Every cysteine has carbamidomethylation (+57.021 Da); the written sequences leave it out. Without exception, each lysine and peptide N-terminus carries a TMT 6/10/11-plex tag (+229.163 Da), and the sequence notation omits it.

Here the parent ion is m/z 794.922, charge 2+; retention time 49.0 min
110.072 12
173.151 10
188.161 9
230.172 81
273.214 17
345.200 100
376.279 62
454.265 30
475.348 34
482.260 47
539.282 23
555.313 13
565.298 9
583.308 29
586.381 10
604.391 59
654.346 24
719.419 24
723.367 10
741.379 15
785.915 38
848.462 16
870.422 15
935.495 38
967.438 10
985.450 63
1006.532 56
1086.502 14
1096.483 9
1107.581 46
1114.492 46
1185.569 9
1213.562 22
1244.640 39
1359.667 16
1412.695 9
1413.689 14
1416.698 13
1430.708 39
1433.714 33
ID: DHTASEDEVK
Probability correct: 0.99
Mods: only the fixed ones
Molecular formula: C61[13C]8H111N15[15N]2O25
Monoisotopic mass: 1587.8146 Da
Share of listed intensity explained: 84%
Cleavages seen: 9 of 9
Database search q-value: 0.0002
Protein: Ribosome-recycling factor (frr, B8FRG2)
Measured neutral mass: 1587.829 Da
Residues whose order the peaks leave open: none
Explained peaks:
imm. H: 110.072
intact tag: 230.172
b1: 345.200
y1: 376.279
a2: 454.265
y2: 475.348
b2: 482.260
a3: 555.313
b3-H2O: 565.298
b3: 583.308
y3-H2O: 586.381
y3: 604.391
b4: 654.346
y4: 719.419
b5-H2O: 723.367
b5: 741.379
prec-H2O^2: 785.915
y5: 848.462
b6: 870.422
y6: 935.495
b7-H2O: 967.438
b7: 985.450
y7: 1006.532
a8: 1086.502
b8-H2O: 1096.483
y8: 1107.581
b8: 1114.492
a9: 1185.569
b9: 1213.562
y9: 1244.640

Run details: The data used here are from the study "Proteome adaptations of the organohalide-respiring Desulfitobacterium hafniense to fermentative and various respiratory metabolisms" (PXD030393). The biological material was derived from Desulfitobacterium hafniense DCB-2. Conditions of this sample: strain: DCB-2; material: cells; extract: OFF-Gel peptide fraction; fraction: 01. Cleaved with trypsin. Which instrument and fragmentation? Orbitrap Fusion Lumos and HCD.